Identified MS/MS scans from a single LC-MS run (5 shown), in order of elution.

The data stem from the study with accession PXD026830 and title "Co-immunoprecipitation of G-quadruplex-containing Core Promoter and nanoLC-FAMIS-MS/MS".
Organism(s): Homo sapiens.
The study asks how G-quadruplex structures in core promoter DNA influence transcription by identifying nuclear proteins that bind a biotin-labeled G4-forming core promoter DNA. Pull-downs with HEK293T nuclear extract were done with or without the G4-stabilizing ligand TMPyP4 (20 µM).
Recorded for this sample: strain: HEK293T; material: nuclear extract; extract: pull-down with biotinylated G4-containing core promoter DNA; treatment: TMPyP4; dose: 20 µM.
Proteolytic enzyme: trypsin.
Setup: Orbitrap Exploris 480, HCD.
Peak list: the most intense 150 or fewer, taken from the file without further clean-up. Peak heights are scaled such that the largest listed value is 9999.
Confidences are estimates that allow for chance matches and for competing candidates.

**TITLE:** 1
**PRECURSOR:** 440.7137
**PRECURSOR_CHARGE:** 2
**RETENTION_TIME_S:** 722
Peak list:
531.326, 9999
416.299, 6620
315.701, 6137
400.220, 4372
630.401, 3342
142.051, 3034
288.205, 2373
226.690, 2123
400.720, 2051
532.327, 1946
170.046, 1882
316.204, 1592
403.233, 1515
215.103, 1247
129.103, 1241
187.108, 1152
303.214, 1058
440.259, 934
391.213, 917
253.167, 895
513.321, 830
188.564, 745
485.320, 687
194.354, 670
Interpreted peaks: 129.10 y1-H2O+, 303.21 y2+, 416.30 y3+, 513.32 y4-H2O+, 531.33 y4+, 532.33 y4+ iso1
Interpretation: M[Oxidation]SDDIRK [98%]
Explained intensity: 38% | Order taken from the database: M1-D3, R6-K7

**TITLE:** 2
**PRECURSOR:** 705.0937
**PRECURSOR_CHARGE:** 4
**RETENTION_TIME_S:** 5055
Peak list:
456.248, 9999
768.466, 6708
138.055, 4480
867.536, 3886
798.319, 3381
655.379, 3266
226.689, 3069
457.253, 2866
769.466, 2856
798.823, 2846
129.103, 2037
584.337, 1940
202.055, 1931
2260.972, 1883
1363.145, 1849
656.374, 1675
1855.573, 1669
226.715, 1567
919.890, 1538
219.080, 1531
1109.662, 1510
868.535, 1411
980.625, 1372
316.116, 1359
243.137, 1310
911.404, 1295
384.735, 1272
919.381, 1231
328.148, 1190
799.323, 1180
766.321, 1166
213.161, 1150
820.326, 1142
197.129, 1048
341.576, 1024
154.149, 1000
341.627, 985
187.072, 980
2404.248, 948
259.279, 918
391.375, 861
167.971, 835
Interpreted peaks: 129.10 y1-H2O+, 187.07 int. EG, 213.16 int. IV, 219.08 b2+, 243.14 int. EI, 316.12 int. EGE, 384.74 y7++, 456.25 y4+, 457.25 y4+ iso1, 584.34 y5+, 655.38 y6+, 768.47 y7+, 769.47 y7+ iso1, 798.32 b14++, 798.82 b14++ iso1, 799.32 b14++ iso2, 867.54 y8+, 868.54 y8+ iso1, 919.38 b16++, 919.89 b16++ iso1, 980.63 y9+, 1109.66 y10+
Interpretation: AM[Oxidation]DEM[Oxidation]NGKEIEGEEIEIVLAKPPDK [90%]
Explained intensity: 65% | Order taken from the database: A1-M2, D3-E14, P22-K25

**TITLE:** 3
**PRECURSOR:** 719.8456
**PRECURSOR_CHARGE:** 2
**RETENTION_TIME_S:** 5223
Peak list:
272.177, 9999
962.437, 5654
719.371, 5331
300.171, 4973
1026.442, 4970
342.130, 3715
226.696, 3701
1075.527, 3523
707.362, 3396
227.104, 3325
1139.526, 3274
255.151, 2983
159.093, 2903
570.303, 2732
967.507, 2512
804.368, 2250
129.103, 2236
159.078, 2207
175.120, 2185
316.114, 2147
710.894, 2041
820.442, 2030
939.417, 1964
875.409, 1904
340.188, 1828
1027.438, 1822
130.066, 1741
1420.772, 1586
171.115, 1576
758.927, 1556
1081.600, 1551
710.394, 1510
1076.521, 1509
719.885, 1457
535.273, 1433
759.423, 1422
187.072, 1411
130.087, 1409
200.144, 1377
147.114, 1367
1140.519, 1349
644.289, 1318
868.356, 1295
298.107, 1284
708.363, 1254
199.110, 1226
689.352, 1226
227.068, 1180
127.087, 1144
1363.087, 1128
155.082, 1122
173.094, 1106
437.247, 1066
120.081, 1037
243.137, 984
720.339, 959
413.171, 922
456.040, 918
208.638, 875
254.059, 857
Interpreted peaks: 159.09 imm. W, 175.12 y1+, 272.18 a2+, 300.17 b2+, 535.27 y4+, 804.37 y7-CH4SO+, 868.36 y7+, 875.41 y8-CH4SO+, 939.42 y8+, 962.44 y9-CH4SO+, 1026.44 y9+, 1027.44 y9+ iso1, 1075.53 y10-CH4SO+, 1076.52 y10-CH4SO+ iso1, 1139.53 y10+
Interpretation: WLISAAM[Oxidation]DC[Carbamidomethyl]SIR [99%]
Explained intensity: 39% | Order taken from the database: W1-L2, A6-D8, C9-I11

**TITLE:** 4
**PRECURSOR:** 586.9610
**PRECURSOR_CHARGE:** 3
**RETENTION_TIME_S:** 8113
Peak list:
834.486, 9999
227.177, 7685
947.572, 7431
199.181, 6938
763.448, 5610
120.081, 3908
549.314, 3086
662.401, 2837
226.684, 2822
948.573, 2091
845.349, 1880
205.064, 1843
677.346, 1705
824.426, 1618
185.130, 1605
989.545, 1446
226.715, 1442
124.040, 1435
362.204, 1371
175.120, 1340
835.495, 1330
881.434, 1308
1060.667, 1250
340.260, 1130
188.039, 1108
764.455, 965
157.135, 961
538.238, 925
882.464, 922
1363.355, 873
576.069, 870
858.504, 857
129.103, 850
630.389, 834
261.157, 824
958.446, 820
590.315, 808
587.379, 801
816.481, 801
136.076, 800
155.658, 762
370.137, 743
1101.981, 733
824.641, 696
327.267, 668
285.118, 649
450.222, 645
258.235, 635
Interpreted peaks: 120.08 imm. F, 129.10 y1-H2O+, 205.06 b2+, 261.16 y2+, 362.20 y3+, 538.24 b5+, 590.32 y5+, 677.35 y6+, 824.43 y7+, 881.43 y8+
Interpretation: GM[Oxidation]VFSINLGFSDLTNK [99%]
Explained intensity: 16% | Order taken from the database: G1-M2, V3-S5, I6-L8, D12-L13, N15-K16
Further peaks fit a co-eluting peptide: LLIATIFLNR [z=2] - 175.12 y1+, 227.18 b2+, 340.26 b3+, 549.31 y4+, 662.40 y5+, 763.45 y6+, 834.49 y7+, 947.57 y8+

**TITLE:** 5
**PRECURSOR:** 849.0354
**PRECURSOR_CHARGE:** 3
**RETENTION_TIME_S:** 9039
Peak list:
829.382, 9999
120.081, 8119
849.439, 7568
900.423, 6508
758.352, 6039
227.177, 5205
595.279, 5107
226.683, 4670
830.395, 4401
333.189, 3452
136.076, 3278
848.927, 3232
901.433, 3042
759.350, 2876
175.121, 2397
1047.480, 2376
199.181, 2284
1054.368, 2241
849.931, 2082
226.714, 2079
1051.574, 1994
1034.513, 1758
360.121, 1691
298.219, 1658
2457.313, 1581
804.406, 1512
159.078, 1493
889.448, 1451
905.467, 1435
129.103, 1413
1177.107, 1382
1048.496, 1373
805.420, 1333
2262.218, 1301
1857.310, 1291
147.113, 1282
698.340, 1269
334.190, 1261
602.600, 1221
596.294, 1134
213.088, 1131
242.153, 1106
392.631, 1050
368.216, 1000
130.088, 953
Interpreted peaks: 120.08 imm. F, 136.08 imm. Y, 159.08 int. SA, 175.12 y1+, 199.18 a2+, 213.09 int. PD, 227.18 b2+, 298.22 b3+, 333.19 y3+, 334.19 y3+ iso1, 360.12 int. PDM[Oxidation], 595.28 y5+, 758.35 y6+, 759.35 y6+ iso1, 804.41 b7+, 829.38 y7+, 900.42 y8+, 901.43 y8+ iso1, 1047.48 y9+
Interpretation: LLAPDM[Oxidation]FTESDDM[Oxidation]FAAYFDSAR [90%]
Explained intensity: 57% | Order taken from the database: P4-F7, T8-M13, F18-D19, S20-A21